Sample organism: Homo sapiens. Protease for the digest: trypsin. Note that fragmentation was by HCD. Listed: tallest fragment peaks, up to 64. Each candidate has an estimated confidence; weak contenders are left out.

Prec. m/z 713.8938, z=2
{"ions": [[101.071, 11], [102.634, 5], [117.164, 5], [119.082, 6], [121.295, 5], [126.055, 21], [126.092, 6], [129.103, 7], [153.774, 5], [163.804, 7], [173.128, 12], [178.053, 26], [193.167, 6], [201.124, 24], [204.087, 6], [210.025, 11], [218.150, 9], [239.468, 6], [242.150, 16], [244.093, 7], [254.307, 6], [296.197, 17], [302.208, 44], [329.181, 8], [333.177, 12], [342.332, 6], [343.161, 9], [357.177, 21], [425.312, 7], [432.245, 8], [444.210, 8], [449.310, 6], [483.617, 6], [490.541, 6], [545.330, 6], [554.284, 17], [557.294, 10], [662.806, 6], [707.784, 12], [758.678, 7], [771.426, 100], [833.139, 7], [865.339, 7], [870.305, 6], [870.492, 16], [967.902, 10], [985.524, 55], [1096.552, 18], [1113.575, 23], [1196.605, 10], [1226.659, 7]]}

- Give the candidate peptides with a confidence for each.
  LSLQDVPELVDAK
Confidence in the match: 0.99

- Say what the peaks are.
  y7 771.426 | y9 985.524 | b2 201.124 | y10 1113.575 | int(LQD) 357.177 | y10-NH3 1096.552 | b3-H2O 296.197 | int(PELVD) 554.284 | y8 870.492 | int(LQ) 242.150 | y3 333.177 | a2 173.128 | imm(Q) 101.071 | b5 557.294 | y2 218.150 | int(QDV) 343.161 | int(SLQD) 444.210 | y6-NH3++ 329.181 | y4 432.245 | int(QD) 244.093 | y11 1226.659 | y1-H2O 129.103 | y5 545.330

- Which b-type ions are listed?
  b2 and b5.

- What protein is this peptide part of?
  Refilin-B (RFLNB, Q8N5W9), residues 5 to 17.

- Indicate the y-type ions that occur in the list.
  y2, y3, y4, y5, y7, y8, y9, y10 and y11.

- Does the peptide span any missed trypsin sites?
  Missed cleavages: none.